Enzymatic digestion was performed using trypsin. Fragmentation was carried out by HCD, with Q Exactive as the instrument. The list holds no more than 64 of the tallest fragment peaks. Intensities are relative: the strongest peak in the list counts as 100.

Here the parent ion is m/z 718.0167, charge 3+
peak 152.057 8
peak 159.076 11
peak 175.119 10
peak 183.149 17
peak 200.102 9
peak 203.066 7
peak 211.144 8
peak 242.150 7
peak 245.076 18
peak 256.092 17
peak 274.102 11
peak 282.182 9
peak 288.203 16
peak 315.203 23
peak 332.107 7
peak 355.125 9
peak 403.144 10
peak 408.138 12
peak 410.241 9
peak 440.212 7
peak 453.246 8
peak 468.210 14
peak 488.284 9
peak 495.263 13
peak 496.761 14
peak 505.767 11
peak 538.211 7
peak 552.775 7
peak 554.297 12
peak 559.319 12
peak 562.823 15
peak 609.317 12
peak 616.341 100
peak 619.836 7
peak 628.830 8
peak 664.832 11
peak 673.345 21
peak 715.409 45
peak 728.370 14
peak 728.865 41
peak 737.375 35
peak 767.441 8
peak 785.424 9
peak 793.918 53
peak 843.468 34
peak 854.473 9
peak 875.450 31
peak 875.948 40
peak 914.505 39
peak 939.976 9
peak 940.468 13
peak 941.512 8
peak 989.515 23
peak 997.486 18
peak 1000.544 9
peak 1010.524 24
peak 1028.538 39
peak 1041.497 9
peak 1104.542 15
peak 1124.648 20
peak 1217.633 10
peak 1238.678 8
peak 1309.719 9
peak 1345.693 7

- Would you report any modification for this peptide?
  Negative.

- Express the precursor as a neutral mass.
  2151.028 Da, calculated as (m/z − 1.00728) × 3.

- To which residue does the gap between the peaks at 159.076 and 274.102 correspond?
  The gap amounts to 115.026; the matching residue is aspartate (D) at residue mass 115.027.

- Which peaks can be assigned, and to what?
  y14 2+ at 793.918 | y13-NH3 2+ at 728.865 | y15 2+ isotope at 875.948 | y13 2+ at 737.375 | y15 2+ at 875.450 | y3 at 315.203 | y9 at 989.515 | y12 2+ at 673.345 | y17 2+ at 997.486 | b3-H2O at 256.092 | y10 at 1104.542 | y13-H2O 2+ at 728.370 | y9 2+ at 495.263 | y11 2+ at 609.317 | y5-H2O at 554.297 | internal DEY at 408.138 | b2 at 159.076 | b3 at 274.102 | y12-NH3 2+ at 664.832 | b4 at 403.144 | y11 at 1217.633 | y7 at 785.424 | y16 2+ at 939.976 | internal SDE at 332.107 | y12 at 1345.693 | y10 2+ at 552.775

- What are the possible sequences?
    ASDEYLQQLDGFGRQEPAK (confidence 99%)
Another precursor seems to contribute: IARPDLTSSSPIAQVGAAELR (3+, m/z 718.06): y1 at 175.119 | y2 at 288.203 | y4 at 488.284 | y5 at 559.319 | y6 at 616.341 | y7 at 715.409 | b7 at 767.441 | y8 at 843.468 | b8 at 854.473 | y9 at 914.505 | b10 at 1028.538 | y11 at 1124.648 | b12 at 1238.678 | b13 at 1309.719